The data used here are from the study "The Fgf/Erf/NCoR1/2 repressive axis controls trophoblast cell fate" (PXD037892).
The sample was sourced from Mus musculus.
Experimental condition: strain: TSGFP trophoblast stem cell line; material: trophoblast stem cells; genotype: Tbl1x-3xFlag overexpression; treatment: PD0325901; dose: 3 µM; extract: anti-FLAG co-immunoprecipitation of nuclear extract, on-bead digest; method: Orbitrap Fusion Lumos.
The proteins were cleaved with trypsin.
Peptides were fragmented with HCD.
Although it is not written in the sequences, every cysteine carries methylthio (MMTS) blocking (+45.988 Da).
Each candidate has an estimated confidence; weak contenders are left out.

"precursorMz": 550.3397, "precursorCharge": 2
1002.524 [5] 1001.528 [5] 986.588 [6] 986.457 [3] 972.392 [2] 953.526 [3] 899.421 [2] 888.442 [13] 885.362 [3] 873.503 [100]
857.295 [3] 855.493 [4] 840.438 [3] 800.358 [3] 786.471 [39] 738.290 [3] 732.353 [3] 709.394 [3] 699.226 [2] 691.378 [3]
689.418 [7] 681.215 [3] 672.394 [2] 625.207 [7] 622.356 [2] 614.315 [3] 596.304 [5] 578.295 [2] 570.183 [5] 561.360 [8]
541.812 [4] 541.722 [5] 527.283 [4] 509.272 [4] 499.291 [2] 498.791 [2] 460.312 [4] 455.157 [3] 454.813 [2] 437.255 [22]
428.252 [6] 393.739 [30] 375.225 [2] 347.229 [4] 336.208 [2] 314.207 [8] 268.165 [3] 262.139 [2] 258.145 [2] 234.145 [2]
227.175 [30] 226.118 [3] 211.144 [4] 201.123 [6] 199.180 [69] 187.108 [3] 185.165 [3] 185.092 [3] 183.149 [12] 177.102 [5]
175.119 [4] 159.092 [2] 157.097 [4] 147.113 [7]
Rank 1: LISPQTLSIK
Certainty: 99%
Also possible: none
Intensity explained: 71%
Bond coverage: 8 of 9
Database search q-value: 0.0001
Protein: Probable helicase senataxin (Setx, A2AKX3)
Residues: 1316-1325
Protein's organism: Mus musculus
Observed mass: 1098.665 Da
Marked peaks: y1 (147.113), y3 (347.229), y4 (460.312), y5 (561.360), y6 (689.418), y7 (786.471), y7²⁺ (393.739), y8 (873.503), y8²⁺ (437.255), y9 (986.588), b2 (227.175), b3 (314.207), y6-NH3 (672.394), y6-H2O²⁺ (336.208), y8-H2O (855.493), y8-H2O²⁺ (428.252), b6-H2O (622.356), a2 (199.180), internal SP-CO (157.097), internal SP (185.092), internal IS (201.123), internal PQ (226.118), internal PQTLS (527.283)